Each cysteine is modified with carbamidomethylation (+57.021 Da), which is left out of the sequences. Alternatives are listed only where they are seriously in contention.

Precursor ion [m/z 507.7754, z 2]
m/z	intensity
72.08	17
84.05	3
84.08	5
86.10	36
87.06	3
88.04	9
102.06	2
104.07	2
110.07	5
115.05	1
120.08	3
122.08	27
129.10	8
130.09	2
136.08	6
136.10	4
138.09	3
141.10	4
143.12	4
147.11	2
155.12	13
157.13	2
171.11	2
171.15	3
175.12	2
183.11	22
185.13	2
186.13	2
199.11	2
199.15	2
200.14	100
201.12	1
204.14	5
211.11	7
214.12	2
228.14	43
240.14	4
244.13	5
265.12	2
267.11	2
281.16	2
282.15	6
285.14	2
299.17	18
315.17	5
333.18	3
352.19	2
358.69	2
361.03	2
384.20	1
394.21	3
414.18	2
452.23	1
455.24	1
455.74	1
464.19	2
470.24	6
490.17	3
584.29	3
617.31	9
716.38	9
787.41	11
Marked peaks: imm(V) (72.08) | imm(E-H2O) (84.05) | imm(K-NH3) (84.08) | imm(L/I) (86.10) | a1 (87.06) | imm(E) (102.06) | imm(H) (110.07) | imm(F) (120.08) | y1-H2O (129.10) | y1-NH3 (130.09) | internal-AV-CO (143.12) | y1 (147.11) | internal-LA-CO (157.13) | internal-AV (171.11) | internal-LA (185.13) | y2-H2O (186.13) | a2 (200.14) | y2 (204.14) | b2-NH3 (211.11) | b2 (228.14) | internal-HE (267.11) | b3-NH3 (282.15) | internal-FH (285.14) | b3 (299.17) | y3-H2O (315.17) | y3 (333.18) | y6²⁺ (358.69) | internal-VFH (384.20) | y7²⁺ (394.21) | internal-FHE (414.18) | y4-H2O (452.23) | y4 (470.24) | y5 (617.31) | y6 (716.38) | y7 (787.41)
Best match: NLAVFHEGK (prob. 0.99)
Chemical formula: C46H71N13O13
Explained intensity: 72%
Observed mass: 1013.536 Da

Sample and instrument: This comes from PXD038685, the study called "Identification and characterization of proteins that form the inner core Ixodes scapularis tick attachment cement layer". Organisms in this study: Ixodes scapularis and Oryctolagus cuniculus. Recorded for this sample: extract: urea protein extract, trypsin digest. Enzyme used for proteolysis: trypsin. Which instrument? Q Exactive HF.